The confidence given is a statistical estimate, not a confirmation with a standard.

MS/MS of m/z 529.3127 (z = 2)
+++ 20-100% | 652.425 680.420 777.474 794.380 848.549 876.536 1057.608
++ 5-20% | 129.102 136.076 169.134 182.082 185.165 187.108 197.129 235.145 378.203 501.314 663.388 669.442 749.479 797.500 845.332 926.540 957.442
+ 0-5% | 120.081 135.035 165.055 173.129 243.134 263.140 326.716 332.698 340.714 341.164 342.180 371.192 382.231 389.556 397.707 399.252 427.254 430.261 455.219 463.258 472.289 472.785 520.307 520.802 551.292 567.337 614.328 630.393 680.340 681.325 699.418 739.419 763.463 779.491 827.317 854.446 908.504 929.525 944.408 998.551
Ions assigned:
- 182.08: y1
- 378.20: y3
- 929.53: y8
- 567.34: b5
- 680.42: b6
- 340.71: b6 2+
- 777.47: b7
- 876.54: b8
- 663.39: b6-NH3
- 430.26: b8-NH3 2+
- 652.43: a6
- 749.48: a7
- 848.55: a8
- 520.31: precursor-H2O 2+
- 520.80: precursor-NH3 2+
- 136.08: Imm-Y
Best candidate: KARPNIPVY
Match probability: 99%
Modified residues: none
Formula: C49H80N14O12
Bonds covered: 5 of 8
Protein: N-acetylgalactosamine-6-sulfatase (GALNS, P34059)
Species: Homo sapiens
Neutral mass: 1056.611 Da
Another precursor seems to contribute: VYNEGRATF (2+, m/z 528.76): b2 263.14, y5 551.29, y6 680.34, y7 794.38, y8 957.44

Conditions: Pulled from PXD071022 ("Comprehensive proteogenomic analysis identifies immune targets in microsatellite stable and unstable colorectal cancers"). Material from Homo sapiens was analysed. The sample: material: primary tumor tissue (colon); clinical group: colorectal adenocarcinoma; extract: HLA class I peptides (W6/32 immunoprecipitation). The analysis was done without digesting the sample with a protease. The measurements were made on Orbitrap Ascend.